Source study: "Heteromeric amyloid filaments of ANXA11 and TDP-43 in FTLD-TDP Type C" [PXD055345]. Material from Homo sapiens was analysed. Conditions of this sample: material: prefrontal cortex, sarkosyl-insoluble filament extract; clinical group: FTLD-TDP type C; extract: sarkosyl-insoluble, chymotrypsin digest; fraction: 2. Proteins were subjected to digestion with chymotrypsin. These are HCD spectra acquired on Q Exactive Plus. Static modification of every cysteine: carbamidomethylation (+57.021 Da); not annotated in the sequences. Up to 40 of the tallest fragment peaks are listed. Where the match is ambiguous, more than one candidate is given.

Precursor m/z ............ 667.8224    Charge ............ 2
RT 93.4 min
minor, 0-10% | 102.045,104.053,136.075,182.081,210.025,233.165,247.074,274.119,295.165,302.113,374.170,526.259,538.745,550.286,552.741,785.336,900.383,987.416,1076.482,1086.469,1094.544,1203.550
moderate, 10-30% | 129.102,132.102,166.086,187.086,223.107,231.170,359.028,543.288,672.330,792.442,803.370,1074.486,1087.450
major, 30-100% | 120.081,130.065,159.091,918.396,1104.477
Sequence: KSNNVEMDWVL - 99%
Mods: none; Mass error: -2.5 ppm; Bonds covered: 6 of 10; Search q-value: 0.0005; Source protein: Heterogeneous nuclear ribonucleoprotein H (HNRNPH1, P31943); Residues: 87-97; Precursor neutral mass: 1333.630 Da
Fragment assignments:
W immonium 159.09
b8 918.40
b9 1104.48
y2 231.17
b6 672.33
b5 543.29
b7 803.37
y1 132.10
b9-NH3 1087.45
DW internal 302.11
b8-H2O 900.38
a9 1076.48
b9^2+ 552.74
DW-CO internal 274.12
b9-H2O 1086.47
M immonium 104.05
b5-NH3 526.26
MD internal 247.07
b10 1203.55